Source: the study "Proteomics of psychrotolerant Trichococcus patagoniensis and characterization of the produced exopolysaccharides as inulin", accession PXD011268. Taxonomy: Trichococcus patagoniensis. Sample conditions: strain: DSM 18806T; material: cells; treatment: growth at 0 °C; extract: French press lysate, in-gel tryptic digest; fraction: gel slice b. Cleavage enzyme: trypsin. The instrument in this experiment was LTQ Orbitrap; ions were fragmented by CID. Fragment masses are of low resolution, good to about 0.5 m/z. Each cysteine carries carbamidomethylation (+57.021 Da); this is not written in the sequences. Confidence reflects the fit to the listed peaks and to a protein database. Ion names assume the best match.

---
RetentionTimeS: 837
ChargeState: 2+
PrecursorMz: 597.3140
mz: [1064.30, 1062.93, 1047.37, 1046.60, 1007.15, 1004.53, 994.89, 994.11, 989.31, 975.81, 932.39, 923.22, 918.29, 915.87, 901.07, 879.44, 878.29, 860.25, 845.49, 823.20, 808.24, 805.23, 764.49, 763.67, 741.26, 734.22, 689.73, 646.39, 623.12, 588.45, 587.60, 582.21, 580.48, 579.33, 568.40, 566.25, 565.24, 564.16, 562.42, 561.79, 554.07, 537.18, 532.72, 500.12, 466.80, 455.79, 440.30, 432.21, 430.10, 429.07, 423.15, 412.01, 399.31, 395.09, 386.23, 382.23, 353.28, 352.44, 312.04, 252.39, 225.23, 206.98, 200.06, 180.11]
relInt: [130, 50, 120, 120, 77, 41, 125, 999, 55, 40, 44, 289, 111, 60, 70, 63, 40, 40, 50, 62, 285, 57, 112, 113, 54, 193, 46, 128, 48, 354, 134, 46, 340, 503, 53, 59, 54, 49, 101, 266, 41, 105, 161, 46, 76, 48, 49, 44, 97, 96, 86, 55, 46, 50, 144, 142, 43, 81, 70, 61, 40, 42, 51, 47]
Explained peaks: 994.11 y9, 588.45 parent-H2O++, 923.22 y8, 808.24 y7, 561.79 y10++, 734.22 b7, 386.23 b4, 918.29 b9, 312.04 y5++, 805.23 b8, 200.06 b2, 623.12 y5, 500.12 b5, 554.07 b6-NH3
First choice: AKADNAYALEK (confidence 0.99)
Mods: none
Theoretical neutral mass: 1192.6088 Da
Intensity explained: 40%
Bonds covered: 9 of 10
Taxon: Trichococcus patagoniensis
Observed mass: 1192.613 Da
Stretches of unproven order: E10-K11